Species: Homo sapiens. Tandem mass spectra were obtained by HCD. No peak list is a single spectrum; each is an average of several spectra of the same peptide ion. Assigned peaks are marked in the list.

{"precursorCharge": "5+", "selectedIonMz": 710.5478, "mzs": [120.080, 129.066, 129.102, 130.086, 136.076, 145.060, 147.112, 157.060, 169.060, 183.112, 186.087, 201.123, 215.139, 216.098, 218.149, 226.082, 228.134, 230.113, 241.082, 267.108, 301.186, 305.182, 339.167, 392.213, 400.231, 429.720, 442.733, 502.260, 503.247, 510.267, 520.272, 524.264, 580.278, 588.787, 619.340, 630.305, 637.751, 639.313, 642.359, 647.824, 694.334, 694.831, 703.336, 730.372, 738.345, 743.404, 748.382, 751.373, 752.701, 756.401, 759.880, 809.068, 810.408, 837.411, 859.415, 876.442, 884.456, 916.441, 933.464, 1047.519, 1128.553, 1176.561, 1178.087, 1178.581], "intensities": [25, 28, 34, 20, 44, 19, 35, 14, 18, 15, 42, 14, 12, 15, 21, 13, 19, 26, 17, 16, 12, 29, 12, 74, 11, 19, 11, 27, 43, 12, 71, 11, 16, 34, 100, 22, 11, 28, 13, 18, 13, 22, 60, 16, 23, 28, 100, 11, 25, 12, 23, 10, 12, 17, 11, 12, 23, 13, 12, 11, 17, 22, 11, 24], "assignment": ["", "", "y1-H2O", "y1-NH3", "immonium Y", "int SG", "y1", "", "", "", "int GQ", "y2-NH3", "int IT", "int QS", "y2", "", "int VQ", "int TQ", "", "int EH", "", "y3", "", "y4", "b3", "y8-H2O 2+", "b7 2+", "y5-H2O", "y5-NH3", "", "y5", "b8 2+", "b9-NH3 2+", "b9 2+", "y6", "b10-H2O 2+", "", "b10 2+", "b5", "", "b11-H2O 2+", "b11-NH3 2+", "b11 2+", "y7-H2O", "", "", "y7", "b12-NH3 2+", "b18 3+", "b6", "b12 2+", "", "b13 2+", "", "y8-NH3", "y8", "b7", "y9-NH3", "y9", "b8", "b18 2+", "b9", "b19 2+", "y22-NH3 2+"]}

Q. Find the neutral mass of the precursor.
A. Using (m/z − 1.00728) × 5, the mass is 3547.703 Da.

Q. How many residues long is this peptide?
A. A total of 31 residues.

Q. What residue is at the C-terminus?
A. K = lysine.

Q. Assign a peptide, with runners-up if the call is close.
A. RKDIENQYETQITQIEHEVSSSGQEVQSSAK (prob. 0.99)

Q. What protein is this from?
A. Keratin, type I cytoskeletal 9 (KRT9, P35527), residues 338 to 368.

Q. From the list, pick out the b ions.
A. b3, b5, b6, b7, b8, b9, b10, b11, b12, b13, b18 and b19.

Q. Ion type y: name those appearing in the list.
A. y1, y2, y3, y4, y5, y6, y7, y8 and y9.

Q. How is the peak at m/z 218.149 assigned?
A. That's y2 at m/z 218.149, in other words the last 2 residues (AK), charge 1+.